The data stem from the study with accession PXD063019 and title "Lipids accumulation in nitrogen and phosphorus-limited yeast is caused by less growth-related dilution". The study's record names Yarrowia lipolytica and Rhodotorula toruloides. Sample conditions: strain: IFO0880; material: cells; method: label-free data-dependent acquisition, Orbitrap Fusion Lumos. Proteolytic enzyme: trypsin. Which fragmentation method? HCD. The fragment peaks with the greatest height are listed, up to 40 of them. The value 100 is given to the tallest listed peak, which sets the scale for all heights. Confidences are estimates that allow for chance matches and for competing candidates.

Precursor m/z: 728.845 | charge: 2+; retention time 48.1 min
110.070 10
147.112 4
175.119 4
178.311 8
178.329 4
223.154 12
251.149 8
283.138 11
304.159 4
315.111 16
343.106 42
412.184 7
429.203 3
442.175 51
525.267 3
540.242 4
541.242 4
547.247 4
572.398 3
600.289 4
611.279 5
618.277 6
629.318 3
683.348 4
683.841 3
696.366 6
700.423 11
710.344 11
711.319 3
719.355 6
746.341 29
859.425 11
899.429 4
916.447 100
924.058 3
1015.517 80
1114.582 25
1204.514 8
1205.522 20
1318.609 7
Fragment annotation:
y1: 175.119
y2: 304.159
y4: 547.247
y5: 618.277
y6: 746.341
y7: 859.425
y8: 916.447
y9: 1015.517
y10: 1114.582
b2: 343.106
b3: 442.175
b4: 541.242
a2: 315.111
Potential peptides:
1. NC[+125.0477]VVGIQANEER, 99%
Modifications: N-ethylmaleimide on C2
Molecular formula: C59H97N19O22S
Calculated monoisotopic mass: 1455.6776 Da
Matched intensity: 68%
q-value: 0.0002
Neutral mass: 1455.675 Da